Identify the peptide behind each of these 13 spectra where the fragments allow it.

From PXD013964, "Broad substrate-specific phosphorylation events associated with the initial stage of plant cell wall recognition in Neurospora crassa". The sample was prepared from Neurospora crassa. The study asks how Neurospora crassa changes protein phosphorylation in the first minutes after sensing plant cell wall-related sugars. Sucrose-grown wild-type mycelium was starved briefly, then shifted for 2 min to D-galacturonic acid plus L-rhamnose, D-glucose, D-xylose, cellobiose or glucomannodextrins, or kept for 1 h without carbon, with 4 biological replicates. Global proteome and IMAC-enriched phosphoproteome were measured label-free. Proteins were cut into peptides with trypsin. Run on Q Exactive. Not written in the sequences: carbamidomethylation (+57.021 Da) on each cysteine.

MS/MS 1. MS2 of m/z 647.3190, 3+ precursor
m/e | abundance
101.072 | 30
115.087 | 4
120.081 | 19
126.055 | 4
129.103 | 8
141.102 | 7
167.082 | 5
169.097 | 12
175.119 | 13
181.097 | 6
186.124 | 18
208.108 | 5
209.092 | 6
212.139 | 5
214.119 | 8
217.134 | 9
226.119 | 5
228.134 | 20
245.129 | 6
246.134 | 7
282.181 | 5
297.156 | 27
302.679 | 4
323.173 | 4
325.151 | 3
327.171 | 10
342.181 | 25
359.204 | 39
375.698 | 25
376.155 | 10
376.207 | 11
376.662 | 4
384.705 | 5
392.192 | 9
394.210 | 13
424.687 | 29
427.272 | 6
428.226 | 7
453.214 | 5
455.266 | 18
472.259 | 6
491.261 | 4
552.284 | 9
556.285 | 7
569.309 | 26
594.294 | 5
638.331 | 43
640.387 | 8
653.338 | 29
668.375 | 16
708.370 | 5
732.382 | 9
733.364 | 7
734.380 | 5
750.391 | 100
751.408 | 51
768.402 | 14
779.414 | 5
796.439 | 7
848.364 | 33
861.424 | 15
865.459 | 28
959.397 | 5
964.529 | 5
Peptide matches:
1. PAQPPFLNVQPPQS(ph)PSR, firm, 99%
Annotation: Q immonium = 101.072, F immonium = 120.081, a2+ = 141.102, b2+ = 169.097, y1+ = 175.119, int. NV-CO = 186.124, int. NV = 214.119, int. PF-CO = 217.134, int. QP = 226.119, int. LN = 228.134, int. PF = 245.129, b3+ = 297.156, int. QPP = 323.173, y6-H3PO4++ = 327.171, y3-NH3+ = 342.181, y3+ = 359.204, y7-H3PO4++ = 375.698, b4+ = 394.210, y7++ = 424.687, y4-H3PO4+ = 428.226, int. PPFL = 455.266, int. PFLN = 472.259, b5+ = 491.261, y5-H3PO4+ = 556.285, int. PPFLN = 569.309, b6+ = 638.331, y6-H3PO4+ = 653.338, int. PPFLNV = 668.375, b7-NH3+ = 734.380, y7-H3PO4+ = 750.391, b7+ = 751.408, y7+ = 848.364, b8+ = 865.459, y8-NH3+ = 959.397, b9+ = 964.529

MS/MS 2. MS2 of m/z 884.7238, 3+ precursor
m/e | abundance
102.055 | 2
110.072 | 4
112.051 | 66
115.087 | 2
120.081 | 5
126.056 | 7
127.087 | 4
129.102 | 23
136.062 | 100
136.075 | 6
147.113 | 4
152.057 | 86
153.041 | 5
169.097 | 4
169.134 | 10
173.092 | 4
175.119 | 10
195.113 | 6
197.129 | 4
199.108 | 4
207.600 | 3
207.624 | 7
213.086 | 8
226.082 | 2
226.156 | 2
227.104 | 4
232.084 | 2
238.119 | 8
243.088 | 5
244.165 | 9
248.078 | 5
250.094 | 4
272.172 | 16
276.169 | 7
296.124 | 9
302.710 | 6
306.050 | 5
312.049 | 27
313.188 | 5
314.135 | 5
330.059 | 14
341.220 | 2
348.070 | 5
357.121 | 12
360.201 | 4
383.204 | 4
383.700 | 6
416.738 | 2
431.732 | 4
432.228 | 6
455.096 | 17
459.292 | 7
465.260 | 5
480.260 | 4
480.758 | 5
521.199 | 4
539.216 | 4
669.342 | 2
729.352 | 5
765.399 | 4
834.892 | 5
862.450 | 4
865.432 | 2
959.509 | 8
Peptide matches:
1. TATPNTPASTSNM(ox)AS(ph)YPPPPPNGAGR picked at isotope +2, speculative, 15%
2. TATPNTPASTSNM(ox)ASY(ph)PPPPPNGAGR picked at isotope +2, speculative, 10%
3. TAT(ph)PNTPASTSNM(ox)ASYPPPPPNGAGR picked at isotope +2, speculative, 10%
4. TATPN(deam)TPASTSNM(ox)AS(ph)YPPPPPNGAGR picked at isotope +1, speculative, 5%
Annotation, assuming the first: Y immonium = 136.075, b2+ = 173.092, y1+ = 175.119, y4+ = 360.201, y8++ = 383.204, y9++ = 431.732, y10++ = 480.260, y10++ isotope = 480.758, y8+ = 765.399, y9+ = 862.450, y10+ = 959.509

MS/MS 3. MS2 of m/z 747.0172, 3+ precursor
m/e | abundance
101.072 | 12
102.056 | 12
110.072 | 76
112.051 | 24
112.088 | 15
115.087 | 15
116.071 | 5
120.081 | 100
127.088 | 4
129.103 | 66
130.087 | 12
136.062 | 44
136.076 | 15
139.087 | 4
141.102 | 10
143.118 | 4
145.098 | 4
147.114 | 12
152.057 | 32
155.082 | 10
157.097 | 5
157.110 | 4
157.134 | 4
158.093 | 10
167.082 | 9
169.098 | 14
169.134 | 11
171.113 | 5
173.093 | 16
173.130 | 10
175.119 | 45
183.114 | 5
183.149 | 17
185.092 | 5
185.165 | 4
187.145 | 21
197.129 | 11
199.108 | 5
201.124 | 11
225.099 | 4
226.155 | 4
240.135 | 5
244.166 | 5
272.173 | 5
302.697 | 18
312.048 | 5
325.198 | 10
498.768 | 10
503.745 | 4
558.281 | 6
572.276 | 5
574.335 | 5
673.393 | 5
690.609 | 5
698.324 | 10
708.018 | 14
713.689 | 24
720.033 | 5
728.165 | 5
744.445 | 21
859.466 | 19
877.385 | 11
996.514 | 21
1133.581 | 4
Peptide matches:
1. RVS(ph)GSGGGHGTAHHDAVVGSGVR picked at isotope +2, tentative, 50%
2. RVSGS(ph)GGGHGTAHHDAVVGSGVR picked at isotope +2, speculative, 20%
3. RVSGSGGGHGT(ph)AHHDAVVGSGVR picked at isotope +2, speculative, 20%
These differ only in where the modification sits.
Annotation, assuming the first: H immonium = 110.072, R-NH3 immonium = 112.088, b2-NH3++ = 120.081, int. VG-CO = 129.103, int. AV-CO = 143.118, int. TA-CO = 145.098, int. TA-H2O = 155.082, int. VG = 157.097, y1-H2O+ = 157.110, y1-NH3+ = 158.093, int. AV = 171.113, int. TA = 173.093, y1+ = 175.119, b3-H3PO4+ = 325.198, y10++ = 498.768, b12-H3PO4++ = 503.745, y11-H2O++ = 558.281, b13-H3PO4++ = 572.276, y6+ = 574.335, y7+ = 673.393, b15-H3PO4++ = 698.324, precursor-H3PO4+++ = 713.689, y8+ = 744.445, y9+ = 859.466, y10+ = 996.514, y11+ = 1133.581

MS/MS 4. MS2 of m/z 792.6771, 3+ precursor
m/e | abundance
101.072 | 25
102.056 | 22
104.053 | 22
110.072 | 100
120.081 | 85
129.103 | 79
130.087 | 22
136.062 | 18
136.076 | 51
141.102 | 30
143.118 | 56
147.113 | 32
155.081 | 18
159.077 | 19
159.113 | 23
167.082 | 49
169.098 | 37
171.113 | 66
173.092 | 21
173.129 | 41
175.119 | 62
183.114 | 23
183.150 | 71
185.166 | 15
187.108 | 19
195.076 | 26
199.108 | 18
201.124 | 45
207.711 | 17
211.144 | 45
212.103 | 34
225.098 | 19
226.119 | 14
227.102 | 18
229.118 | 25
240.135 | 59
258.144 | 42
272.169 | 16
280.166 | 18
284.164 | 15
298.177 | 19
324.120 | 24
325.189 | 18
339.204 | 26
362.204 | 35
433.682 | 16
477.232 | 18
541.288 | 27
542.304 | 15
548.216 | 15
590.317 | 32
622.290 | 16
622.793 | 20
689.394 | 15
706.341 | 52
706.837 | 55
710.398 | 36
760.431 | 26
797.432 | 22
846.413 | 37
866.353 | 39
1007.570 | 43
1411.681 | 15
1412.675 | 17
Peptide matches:
1. HSDHAGFNPS(ph)PEMQAVLDSQK picked at isotope +1, good, 90%
Annotation: Q immonium = 101.072, E immonium = 102.056, M immonium = 104.053, H immonium = 110.072, F immonium = 120.081, y1-H2O+ = 129.103, y1-NH3+ = 130.087, y1+ = 147.113, y3-NH3++ = 173.092, b2+ = 225.098, y2-NH3+ = 258.144, y3+ = 362.204, b8++ = 433.682, y4+ = 477.232, b5+ = 548.216, y5+ = 590.317, y6+ = 689.394, y13-H3PO4++ = 706.341, y13-H3PO4++ isotope = 706.837, y7+ = 760.431, b8+ = 866.353, y13-H3PO4+ = 1411.681, y13-H3PO4+ isotope = 1412.675

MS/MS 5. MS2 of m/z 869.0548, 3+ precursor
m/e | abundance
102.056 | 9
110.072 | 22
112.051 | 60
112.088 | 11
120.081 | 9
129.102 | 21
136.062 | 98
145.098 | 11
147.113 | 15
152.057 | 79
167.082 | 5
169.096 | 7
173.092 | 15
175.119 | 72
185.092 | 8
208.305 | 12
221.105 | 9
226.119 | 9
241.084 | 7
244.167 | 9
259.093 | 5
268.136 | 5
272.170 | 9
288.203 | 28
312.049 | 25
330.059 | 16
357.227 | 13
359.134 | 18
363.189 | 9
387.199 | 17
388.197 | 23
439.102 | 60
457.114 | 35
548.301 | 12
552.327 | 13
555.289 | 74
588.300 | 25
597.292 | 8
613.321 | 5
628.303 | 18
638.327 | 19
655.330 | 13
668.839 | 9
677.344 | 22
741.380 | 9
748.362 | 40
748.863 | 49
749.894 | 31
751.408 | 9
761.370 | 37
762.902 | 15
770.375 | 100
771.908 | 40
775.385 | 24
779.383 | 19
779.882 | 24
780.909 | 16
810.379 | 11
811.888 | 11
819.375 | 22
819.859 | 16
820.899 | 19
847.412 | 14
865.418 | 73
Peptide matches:
1. EENVRPGT(ph)PPATTTTVHT(ph)PAPDR picked at isotope +1, tentative, 55%
2. EENVRPGTPPATTTT(ph)VHT(ph)PAPDR picked at isotope +1, speculative, 15%
3. EENVRPGTPPATTT(ph)TVHT(ph)PAPDR picked at isotope +1, speculative, 10%
4. EENVRPGTPPATT(ph)TTVHT(ph)PAPDR picked at isotope +1, speculative, 5%
These differ only in where the modification sits.
Annotation, assuming the first: a1+ = 102.056, H immonium = 110.072, R-NH3 immonium = 112.088, y1+ = 175.119, b2-H2O+ = 241.084, b2+ = 259.093, y3+ = 387.199, y7-H3PO4++ = 388.197, y5+ = 555.289, b5+ = 628.303, y6-H3PO4+ = 638.327, y7-H3PO4+ = 775.385, b8-H3PO4+ = 865.418

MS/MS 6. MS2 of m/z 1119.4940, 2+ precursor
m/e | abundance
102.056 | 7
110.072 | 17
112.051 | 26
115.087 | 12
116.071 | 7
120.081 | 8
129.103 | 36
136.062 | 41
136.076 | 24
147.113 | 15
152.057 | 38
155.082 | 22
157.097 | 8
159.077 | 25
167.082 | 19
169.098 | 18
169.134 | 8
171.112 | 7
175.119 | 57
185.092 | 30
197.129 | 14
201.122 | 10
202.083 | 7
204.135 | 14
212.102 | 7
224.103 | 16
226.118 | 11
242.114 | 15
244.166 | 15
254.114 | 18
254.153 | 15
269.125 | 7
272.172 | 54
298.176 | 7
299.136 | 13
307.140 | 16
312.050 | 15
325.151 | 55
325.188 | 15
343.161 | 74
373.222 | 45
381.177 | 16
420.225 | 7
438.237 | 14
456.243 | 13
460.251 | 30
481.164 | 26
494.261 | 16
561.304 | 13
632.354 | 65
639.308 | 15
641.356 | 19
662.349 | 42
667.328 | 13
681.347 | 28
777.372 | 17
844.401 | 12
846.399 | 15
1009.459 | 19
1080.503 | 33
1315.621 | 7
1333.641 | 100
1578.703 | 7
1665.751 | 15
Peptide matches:
1. ASTTISGGMPGVAYS(ph)DTTSPTR picked at isotope +1, firm, 98%
Annotation: Y immonium = 136.076, b2+ = 159.077, y1+ = 175.119, int. SGG = 202.083, b3-H2O+ = 242.114, int. PGV = 254.153, int. PGVA = 325.188, b4-H2O+ = 343.161, y3+ = 373.222, b5-H2O+ = 456.243, y4+ = 460.251, y5+ = 561.304, y6+ = 662.349, y13-H3PO4++ = 667.328, y7+ = 777.372, y8-H3PO4+ = 846.399, y9-H3PO4+ = 1009.459, y10-H3PO4+ = 1080.503, y13-H3PO4+ = 1333.641, b17-H3PO4+ = 1578.703, y17-H3PO4+ = 1665.751

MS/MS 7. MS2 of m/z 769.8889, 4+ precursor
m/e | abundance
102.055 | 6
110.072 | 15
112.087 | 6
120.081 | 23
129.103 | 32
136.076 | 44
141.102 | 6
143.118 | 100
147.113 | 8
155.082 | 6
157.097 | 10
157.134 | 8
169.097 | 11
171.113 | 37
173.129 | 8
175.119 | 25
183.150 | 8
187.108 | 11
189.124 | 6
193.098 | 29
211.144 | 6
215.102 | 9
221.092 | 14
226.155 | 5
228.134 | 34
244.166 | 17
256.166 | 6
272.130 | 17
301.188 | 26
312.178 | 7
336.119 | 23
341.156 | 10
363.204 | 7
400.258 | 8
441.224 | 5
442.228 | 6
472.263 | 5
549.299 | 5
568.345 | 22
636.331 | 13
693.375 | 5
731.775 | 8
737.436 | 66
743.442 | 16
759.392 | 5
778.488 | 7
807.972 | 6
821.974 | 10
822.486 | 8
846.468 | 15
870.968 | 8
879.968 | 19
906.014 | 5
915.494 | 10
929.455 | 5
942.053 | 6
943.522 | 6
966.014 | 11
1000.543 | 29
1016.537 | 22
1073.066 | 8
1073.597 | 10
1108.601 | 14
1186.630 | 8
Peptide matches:
1. GLGYDVGVAITTAPHRLS(ph)ADGPPLSSSTVR picked at isotope +2, firm, 98%
Annotation: H immonium = 110.072, R-NH3 immonium = 112.087, int. VG-CO = 129.103, Y immonium = 136.076, int. AP-CO = 141.102, a2+ = 143.118, int. GP = 155.082, int. VG = 157.097, int. AP = 169.097, b2+ = 171.113, y1+ = 175.119, int. PL-CO = 183.150, int. DV-CO = 187.108, int. GY-CO = 193.098, int. PL = 211.144, int. DV = 215.102, int. GY = 221.092, b3+ = 228.134, int. VGV = 256.166, int. GYD = 336.119, y9++ = 472.263, y5+ = 549.299, y6+ = 636.331, y8+ = 846.468, y17-H3PO4++ = 879.968, y9+ = 943.522, y19-H3PO4++ = 966.014, y10+ = 1000.543, y20-H3PO4++ = 1016.537, y21-H3PO4++ = 1073.066, y22-H3PO4++ = 1108.601, y24-H3PO4++ = 1186.630

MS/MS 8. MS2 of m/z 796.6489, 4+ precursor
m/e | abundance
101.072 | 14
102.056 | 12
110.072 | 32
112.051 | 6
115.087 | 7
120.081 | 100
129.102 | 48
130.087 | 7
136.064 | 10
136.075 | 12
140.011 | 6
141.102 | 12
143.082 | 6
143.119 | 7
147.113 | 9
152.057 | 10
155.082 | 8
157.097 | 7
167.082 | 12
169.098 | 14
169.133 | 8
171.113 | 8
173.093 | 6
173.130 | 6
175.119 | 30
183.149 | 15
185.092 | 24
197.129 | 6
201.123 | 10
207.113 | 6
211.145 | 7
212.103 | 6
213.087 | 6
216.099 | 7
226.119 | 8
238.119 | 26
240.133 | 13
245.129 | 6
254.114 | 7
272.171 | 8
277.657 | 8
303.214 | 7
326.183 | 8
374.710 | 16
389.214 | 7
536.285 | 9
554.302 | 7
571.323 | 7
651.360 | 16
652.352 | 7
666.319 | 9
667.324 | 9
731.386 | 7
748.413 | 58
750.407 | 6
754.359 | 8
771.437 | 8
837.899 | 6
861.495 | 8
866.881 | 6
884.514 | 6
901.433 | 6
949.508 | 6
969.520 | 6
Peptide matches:
1. SPS(ph)PAAELDVTEIQHLHSSQILPPHIER picked at isotope +2, tentative, 45%
2. S(ph)PSPAAELDVTEIQHLHSSQILPPHIER picked at isotope +2, speculative, 20%
3. SPSPAAELDVTEIQHLHS(ph)SQILPPHIER picked at isotope +2, speculative, 10%
4. SPSPAAELDVTEIQHLHSS(ph)QILPPHIER picked at isotope +2, speculative, 5%
These differ only in where the modification sits.
Annotation, assuming the first: Q immonium = 101.072, E immonium = 102.056, H immonium = 110.072, a2+ = 157.097, b2-H2O+ = 167.082, y1+ = 175.119, b2+ = 185.092, int. PAA = 240.133, b3-H3PO4+ = 254.114, y4++ = 277.657, y5++ = 326.183, y6++ = 374.710, y4+ = 554.302, y5+ = 651.360, y6-NH3+ = 731.386, y6+ = 748.413, y7+ = 861.495

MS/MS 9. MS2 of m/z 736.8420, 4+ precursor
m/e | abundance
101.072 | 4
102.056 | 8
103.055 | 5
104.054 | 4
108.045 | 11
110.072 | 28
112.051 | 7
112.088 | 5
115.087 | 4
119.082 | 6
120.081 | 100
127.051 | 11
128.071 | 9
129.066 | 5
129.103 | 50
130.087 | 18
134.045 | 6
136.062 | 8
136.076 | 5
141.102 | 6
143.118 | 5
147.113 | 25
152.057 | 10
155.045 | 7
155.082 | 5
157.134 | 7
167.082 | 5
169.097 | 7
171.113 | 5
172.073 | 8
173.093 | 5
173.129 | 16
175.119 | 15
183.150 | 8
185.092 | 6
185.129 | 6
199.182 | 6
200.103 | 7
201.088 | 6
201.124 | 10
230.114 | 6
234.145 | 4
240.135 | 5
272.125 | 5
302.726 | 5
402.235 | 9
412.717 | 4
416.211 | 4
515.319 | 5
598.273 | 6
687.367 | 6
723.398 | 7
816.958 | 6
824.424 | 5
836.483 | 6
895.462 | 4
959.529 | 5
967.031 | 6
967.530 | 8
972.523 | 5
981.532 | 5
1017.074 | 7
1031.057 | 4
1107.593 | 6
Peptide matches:
1. S(ph)VKEHHS(ph)TVGAIAEAVAEAAHGDLPGTK picked at isotope +2, tentative, 50%
2. S(ph)VKEHHST(ph)VGAIAEAVAEAAHGDLPGTK picked at isotope +2, speculative, 35%
These differ only in where the modification sits.
Annotation, assuming the first: E immonium = 102.056, H immonium = 110.072, y1-H2O+ = 129.103, y1-NH3+ = 130.087, y1+ = 147.113, b2-H3PO4+ = 169.097, y4+ = 402.235, y8++ = 412.717, y5+ = 515.319, y7+ = 687.367, y8+ = 824.424, y9+ = 895.462

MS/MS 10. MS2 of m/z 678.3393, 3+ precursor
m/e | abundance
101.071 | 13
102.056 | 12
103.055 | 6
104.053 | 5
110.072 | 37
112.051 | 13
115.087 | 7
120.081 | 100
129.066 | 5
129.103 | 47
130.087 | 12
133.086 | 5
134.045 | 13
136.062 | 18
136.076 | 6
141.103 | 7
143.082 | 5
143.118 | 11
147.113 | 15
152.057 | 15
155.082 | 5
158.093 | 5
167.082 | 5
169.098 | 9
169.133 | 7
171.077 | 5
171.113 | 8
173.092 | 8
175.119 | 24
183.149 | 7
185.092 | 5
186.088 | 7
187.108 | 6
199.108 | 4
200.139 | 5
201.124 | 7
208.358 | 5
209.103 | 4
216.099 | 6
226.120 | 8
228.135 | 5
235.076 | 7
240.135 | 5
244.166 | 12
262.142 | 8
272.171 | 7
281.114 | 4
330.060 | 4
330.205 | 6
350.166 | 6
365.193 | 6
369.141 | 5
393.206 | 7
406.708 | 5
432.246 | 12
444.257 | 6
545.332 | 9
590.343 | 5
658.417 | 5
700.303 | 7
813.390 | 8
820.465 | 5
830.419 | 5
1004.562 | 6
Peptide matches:
1. QFTRDS(ph)LVTNMLLGLDK picked at isotope +2, tentative, 60%
2. QFT(ph)RDSLVTNMLLGLDK picked at isotope +2, speculative, 15%
3. QFTRDSLVT(ph)NMLLGLDK picked at isotope +2, speculative, 15%
These differ only in where the modification sits.
Annotation, assuming the first: a1+ = 101.071, M immonium = 104.053, F immonium = 120.081, y1-H2O+ = 129.103, y1-NH3+ = 130.087, y1+ = 147.113, y2+ = 262.142, y4+ = 432.246, y5+ = 545.332, y6+ = 658.417, b7-H3PO4+ = 830.419, y9+ = 1004.562

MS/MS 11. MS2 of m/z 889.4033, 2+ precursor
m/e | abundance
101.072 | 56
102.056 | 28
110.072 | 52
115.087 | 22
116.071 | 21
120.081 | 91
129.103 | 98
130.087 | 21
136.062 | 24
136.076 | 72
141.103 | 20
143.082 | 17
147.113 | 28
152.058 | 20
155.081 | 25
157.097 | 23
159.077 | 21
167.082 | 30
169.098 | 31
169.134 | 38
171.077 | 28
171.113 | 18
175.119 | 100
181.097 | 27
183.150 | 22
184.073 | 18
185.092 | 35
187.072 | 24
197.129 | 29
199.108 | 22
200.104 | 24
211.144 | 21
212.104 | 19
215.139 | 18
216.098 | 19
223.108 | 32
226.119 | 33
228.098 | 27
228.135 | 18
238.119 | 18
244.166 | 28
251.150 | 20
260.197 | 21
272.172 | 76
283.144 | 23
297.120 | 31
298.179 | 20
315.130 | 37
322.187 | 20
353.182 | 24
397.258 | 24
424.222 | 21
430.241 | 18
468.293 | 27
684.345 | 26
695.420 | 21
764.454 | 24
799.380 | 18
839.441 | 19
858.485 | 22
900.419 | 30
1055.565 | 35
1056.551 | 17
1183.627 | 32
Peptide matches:
1. SGTSYGAGS(ph)AYGGIAHLK picked at isotope +1, good, 85%
Annotation: H immonium = 110.072, y1-H2O+ = 129.103, y1-NH3+ = 130.087, Y immonium = 136.076, y1+ = 147.113, b3-H2O+ = 228.098, int. GGI = 228.135, y2+ = 260.197, b4-H2O+ = 315.130, int. IAH = 322.187, y3+ = 397.258, y4+ = 468.293, y7+ = 695.420, y8+ = 858.485, y11-H3PO4+ = 1055.565, y13-H3PO4+ = 1183.627

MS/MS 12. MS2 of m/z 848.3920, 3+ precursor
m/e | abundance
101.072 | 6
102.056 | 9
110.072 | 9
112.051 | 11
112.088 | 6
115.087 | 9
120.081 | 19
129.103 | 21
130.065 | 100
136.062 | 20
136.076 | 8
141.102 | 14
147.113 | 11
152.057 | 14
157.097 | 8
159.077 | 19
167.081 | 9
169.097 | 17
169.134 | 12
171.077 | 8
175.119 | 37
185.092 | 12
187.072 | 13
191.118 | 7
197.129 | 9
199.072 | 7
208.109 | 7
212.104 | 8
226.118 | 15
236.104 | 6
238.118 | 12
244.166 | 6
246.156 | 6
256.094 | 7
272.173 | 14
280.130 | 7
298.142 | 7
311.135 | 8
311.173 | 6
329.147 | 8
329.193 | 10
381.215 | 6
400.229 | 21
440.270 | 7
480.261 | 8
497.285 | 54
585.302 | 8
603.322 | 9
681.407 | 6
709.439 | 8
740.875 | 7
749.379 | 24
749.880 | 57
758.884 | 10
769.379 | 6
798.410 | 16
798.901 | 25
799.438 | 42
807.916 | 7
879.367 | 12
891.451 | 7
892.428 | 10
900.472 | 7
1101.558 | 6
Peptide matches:
1. DASTS(ph)FTRPDVGSSSPAPVNNSLR picked at isotope +1, speculative, 20%
2. DAS(ph)TSFTRPDVGSSSPAPVNNSLR picked at isotope +1, speculative, 15%
3. DAST(ph)SFTRPDVGSSSPAPVNNSLR picked at isotope +1, speculative, 10%
4. DASTSFTRPDVGSSS(ph)PAPVNNSLR picked at isotope +1, speculative, 5%
These differ only in where the modification sits.
Annotation, assuming the first: R-NH3 immonium = 112.088, F immonium = 120.081, a2+ = 159.077, y1+ = 175.119, b2+ = 187.072, b3-H2O+ = 256.094, int. PVN = 311.173, y7++ = 400.229, y5-H2O+ = 585.302, y5+ = 603.322, y16++ = 798.901, y7+ = 799.438

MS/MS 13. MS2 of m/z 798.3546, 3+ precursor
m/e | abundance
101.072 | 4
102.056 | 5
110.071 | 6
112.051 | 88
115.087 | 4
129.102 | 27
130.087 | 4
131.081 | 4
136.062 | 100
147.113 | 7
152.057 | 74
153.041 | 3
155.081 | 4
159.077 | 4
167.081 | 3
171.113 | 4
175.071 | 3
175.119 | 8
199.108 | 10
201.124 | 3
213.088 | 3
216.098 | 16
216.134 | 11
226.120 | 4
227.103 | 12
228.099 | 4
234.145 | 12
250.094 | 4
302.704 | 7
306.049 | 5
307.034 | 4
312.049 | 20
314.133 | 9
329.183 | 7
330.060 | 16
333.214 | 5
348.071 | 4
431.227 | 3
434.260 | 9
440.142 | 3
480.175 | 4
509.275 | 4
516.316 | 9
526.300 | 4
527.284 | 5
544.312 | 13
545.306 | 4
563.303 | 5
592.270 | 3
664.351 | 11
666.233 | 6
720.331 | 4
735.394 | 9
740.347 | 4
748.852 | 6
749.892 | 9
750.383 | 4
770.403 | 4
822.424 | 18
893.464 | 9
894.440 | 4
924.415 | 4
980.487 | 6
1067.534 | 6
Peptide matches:
1. SKSQIPESS(ph)DGESSASATETVSK picked at isotope +1, tentative, 45%
2. SKSQIPES(ph)SDGESSASATETVSK picked at isotope +1, tentative, 40%
3. SKSQIPESSDGES(ph)SASATETVSK picked at isotope +1, speculative, 10%
These differ only in where the modification sits.
Annotation, assuming the first: Q immonium = 101.072, E immonium = 102.056, y1-H2O+ = 129.102, y1-NH3+ = 130.087, y1+ = 147.113, b2-NH3+ = 199.108, b2+ = 216.134, y2+ = 234.145, int. PES = 314.133, int. SQI = 329.183, y3+ = 333.214, b4+ = 431.227, y4+ = 434.260, a5+ = 516.316, b5-H2O+ = 526.300, b5-NH3+ = 527.284, b5+ = 544.312, y5+ = 563.303, y6+ = 664.351, y7+ = 735.394, b7+ = 770.403, y8+ = 822.424, y9+ = 893.464, y10+ = 980.487, y11+ = 1067.534